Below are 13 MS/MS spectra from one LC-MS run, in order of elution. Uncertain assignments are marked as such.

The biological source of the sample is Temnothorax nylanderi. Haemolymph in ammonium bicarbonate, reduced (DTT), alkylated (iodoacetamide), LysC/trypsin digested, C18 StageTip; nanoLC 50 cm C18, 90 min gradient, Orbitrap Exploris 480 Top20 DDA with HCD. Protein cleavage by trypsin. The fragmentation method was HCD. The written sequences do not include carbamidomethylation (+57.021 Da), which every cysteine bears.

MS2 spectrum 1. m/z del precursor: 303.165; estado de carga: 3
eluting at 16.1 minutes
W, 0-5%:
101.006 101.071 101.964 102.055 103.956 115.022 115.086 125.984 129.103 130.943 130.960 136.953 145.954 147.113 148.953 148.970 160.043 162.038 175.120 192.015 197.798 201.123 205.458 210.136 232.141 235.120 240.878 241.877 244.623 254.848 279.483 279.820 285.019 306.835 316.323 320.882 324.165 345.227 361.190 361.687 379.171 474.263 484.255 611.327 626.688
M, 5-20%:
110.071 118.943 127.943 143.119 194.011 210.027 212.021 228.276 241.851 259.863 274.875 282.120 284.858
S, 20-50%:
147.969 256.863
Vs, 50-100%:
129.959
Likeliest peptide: APQHELGR, 65%; something else, 35%
Peak labels:
101.071 → immonium Q
102.055 → immonium E
110.071 → immonium H
175.120 → y1
232.141 → y2
279.483 → y7³⁺
345.227 → y3
361.190 → y6-H2O²⁺
361.687 → y6-NH3²⁺
474.263 → y4
611.327 → y5

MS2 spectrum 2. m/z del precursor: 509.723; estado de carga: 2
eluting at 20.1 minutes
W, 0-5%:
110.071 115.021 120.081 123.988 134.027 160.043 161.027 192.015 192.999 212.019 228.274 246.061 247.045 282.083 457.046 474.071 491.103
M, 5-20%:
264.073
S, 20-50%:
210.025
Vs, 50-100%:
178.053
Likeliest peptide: HFACACPR, 45%; something else, 55%
Peak labels:
110.071 → immonium H
120.081 → immonium F

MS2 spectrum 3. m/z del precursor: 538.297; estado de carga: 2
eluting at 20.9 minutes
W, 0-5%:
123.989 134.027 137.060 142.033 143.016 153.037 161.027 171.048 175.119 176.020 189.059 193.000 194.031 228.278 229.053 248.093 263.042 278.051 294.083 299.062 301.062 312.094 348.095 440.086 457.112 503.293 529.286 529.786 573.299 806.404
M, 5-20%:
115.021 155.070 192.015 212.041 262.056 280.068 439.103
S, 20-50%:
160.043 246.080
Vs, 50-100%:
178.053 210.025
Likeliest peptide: RLTSDSQLR, 40%; something else, 60%
Peak labels:
175.119 → y1
503.293 → y4
529.286 → precursor-H2O²⁺
529.786 → precursor-NH3²⁺
573.299 → b5
806.404 → y7

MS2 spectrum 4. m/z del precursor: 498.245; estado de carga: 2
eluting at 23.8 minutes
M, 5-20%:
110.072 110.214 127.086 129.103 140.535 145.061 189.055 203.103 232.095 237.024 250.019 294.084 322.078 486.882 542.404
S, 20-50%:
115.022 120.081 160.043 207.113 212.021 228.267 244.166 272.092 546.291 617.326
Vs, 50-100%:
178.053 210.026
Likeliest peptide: SGSFAGSSAPK, 90%
Peak labels:
120.081 → immonium F
129.103 → y1-H2O
145.061 → b2
232.095 → b3
244.166 → y2
546.291 → y6
617.326 → y7

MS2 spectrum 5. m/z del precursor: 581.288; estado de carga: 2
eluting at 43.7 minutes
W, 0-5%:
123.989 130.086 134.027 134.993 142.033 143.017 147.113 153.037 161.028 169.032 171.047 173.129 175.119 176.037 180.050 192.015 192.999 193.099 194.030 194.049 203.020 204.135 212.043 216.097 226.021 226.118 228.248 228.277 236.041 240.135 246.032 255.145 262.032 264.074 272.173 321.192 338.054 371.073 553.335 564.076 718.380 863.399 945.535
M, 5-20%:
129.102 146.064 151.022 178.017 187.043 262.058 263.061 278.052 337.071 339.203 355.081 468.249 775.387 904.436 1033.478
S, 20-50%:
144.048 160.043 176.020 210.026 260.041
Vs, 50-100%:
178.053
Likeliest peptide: KEEGPYWPR, 90%
Peak labels:
175.119 → y1
240.135 → b2-H2O
255.145 → y2-NH3
272.173 → y2
775.387 → y6
904.436 → y7
1033.478 → y8

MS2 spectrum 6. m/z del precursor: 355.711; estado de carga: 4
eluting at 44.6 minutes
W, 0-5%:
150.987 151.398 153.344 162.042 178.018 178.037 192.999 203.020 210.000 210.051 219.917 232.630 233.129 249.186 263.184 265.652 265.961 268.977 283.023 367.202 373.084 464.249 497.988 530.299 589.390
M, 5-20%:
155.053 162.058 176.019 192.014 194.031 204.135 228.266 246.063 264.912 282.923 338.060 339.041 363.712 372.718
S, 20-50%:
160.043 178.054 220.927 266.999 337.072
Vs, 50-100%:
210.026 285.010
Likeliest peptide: RHVHITLVPYGK, 60%; something else, 40%
Peak labels:
204.135 → y2
232.630 → y4²⁺
265.652 → b4²⁺
363.712 → b6-H2O²⁺
367.202 → y3
372.718 → b6²⁺
464.249 → y4
530.299 → b4

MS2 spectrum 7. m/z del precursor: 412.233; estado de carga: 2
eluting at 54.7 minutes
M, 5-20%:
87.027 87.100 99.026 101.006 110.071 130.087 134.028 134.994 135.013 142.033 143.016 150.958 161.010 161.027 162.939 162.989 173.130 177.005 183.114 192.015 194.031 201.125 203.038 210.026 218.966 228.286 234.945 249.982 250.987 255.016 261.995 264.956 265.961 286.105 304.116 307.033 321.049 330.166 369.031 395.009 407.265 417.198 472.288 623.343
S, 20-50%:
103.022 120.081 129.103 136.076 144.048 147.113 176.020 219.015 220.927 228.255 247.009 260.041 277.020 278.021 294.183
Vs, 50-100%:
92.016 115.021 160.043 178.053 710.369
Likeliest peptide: ISSELFK, 70%; something else, 30%
Peak labels:
120.081 → immonium F
129.103 → y1-H2O
130.087 → y1-NH3
147.113 → y1
173.130 → a2
183.114 → b2-H2O
201.125 → b2
294.183 → y2
407.265 → y3
417.198 → b4
623.343 → y5
710.369 → y6

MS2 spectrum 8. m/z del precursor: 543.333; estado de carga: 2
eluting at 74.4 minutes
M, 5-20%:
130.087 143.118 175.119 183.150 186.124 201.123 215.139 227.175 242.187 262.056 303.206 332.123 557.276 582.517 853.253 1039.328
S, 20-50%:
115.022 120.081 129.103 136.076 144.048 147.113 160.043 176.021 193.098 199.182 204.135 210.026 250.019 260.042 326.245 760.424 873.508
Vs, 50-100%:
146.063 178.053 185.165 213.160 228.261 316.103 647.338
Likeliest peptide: LVLLGESAVGK, 95%
Peak labels:
129.103 → y1-H2O
130.087 → y1-NH3
147.113 → y1
185.165 → a2
186.124 → y2-H2O
204.135 → y2
213.160 → b2
303.206 → y3
326.245 → b3
647.338 → y7
760.424 → y8
873.508 → y9

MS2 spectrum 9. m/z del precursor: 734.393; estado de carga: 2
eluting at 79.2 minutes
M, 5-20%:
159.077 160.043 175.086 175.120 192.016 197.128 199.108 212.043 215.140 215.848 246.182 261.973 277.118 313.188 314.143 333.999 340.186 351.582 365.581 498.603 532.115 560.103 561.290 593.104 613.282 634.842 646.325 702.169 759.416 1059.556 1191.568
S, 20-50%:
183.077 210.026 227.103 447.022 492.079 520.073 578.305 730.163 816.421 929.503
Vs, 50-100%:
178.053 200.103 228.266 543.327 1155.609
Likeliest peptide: AQLPELGTDPASLR, 90%
Peak labels:
159.077 → internal GT
175.120 → y1
183.077 → b2-NH3
199.108 → internal PE-CO
200.103 → b2
227.103 → internal PE
313.188 → b3
340.186 → internal LPE
543.327 → y5
578.305 → y11²⁺
613.282 → internal PELGTD
634.842 → y12²⁺
816.421 → y8
929.503 → y9
1155.609 → y11

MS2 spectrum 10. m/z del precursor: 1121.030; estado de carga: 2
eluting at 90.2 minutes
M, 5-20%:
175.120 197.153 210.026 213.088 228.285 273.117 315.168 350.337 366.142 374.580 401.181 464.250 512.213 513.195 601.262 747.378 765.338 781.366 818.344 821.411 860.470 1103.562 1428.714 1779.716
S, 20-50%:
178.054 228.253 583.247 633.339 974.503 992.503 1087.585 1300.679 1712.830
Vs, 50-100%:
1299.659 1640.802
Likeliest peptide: EAGSGQAPDEPDINLNPVFDR, 90%
Peak labels:
175.120 → y1
213.088 → internal PD
273.117 → y2-NH3
512.213 → b6-H2O
513.195 → b6-NH3
583.247 → b7-H2O
601.262 → b7
633.339 → y5
747.378 → y6
860.470 → y7
974.503 → y8
1087.585 → y9
1299.659 → y11
1428.714 → y12
1640.802 → y14

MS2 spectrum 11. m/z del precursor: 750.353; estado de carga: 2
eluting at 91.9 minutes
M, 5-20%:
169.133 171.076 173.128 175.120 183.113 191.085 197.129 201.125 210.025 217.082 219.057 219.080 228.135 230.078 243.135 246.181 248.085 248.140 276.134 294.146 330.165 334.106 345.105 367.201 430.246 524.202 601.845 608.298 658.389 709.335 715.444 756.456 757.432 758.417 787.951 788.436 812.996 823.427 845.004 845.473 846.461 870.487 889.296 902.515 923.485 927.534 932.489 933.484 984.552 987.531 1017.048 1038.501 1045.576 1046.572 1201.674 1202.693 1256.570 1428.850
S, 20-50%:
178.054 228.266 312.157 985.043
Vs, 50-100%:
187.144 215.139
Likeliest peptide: unknown

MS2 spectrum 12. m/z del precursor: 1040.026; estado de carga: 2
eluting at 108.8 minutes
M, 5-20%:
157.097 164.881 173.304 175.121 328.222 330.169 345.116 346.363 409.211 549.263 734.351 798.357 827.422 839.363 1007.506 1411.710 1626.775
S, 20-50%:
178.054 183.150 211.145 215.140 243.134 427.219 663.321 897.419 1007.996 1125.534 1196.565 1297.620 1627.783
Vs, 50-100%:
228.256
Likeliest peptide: EIPLSELTADIYANCLEK, 99%
Peak labels:
215.140 → a2
243.134 → b2
330.169 → internal LSE
427.219 → internal PLSE
549.263 → y4
663.321 → y5
734.351 → y6
897.419 → y7
1125.534 → y9
1196.565 → y10
1297.620 → y11
1626.775 → y14
1627.783 → y14 13C

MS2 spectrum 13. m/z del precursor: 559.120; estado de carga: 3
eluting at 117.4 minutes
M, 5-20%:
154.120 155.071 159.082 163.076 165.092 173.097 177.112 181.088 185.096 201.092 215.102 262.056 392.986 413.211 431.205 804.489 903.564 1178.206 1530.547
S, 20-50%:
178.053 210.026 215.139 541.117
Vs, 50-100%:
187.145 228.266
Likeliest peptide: no confident match